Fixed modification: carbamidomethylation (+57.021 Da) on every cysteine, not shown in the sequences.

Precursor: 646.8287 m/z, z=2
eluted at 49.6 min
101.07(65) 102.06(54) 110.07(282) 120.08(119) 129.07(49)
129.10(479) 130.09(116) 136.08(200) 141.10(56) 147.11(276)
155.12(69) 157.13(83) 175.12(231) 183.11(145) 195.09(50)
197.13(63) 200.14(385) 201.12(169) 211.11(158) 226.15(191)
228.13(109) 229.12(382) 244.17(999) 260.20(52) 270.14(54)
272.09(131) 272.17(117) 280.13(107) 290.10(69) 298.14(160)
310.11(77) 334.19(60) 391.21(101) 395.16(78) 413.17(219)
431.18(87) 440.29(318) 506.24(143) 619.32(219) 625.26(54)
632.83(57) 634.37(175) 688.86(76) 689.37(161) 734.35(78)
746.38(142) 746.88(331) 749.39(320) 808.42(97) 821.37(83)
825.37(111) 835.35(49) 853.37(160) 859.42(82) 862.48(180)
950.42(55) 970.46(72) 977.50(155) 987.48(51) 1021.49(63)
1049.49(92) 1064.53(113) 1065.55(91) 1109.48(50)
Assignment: (+27.99)-ISSDLDGHPVPK, strong, 85% or other, very weak, 15%
Molecular formula: C56H89N15O20 | Backbone bonds with an ion: 9 of 11 | Taxon: Homo sapiens
Peak identities:
147.11 → y1 +K
244.17 → y2 +P
440.29 → y4 +PV
634.37 → y6 +GH
749.39 → y7 +D
862.48 → y8 +L
977.50 → y9 +D
1064.53 → y10 +S
229.12 → b2 +(+27.99)-IS
431.18 → b4 +SD
853.37 → b8
950.42 → b9 +P
1049.49 → b10 +V
129.10 → y1-H2O
130.09 → y1-NH3
226.15 → y2-H2O
211.11 → b2-H2O
298.14 → b3-H2O
413.17 → b4-H2O
835.35 → b8-H2O
201.12 → a2
825.37 → a8
1021.49 → a10
195.09 → int GH
197.13 → int PV
272.09 → int SSD-H2O
290.10 → int SSD
310.11 → int DGH
334.19 → int HPV
391.21 → int GHPV
110.07 → immonium H

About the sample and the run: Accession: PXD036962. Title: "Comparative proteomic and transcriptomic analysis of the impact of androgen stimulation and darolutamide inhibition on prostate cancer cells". Sample species: Homo sapiens. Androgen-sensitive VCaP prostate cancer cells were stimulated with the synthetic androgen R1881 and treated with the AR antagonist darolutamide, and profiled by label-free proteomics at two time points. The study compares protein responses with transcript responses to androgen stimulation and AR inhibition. Experimental condition: strain: VCaP; material: prostate cancer cell line. Digestion was done with trypsin. Instrument used: Q Exactive Plus. Fragmentation used: HCD.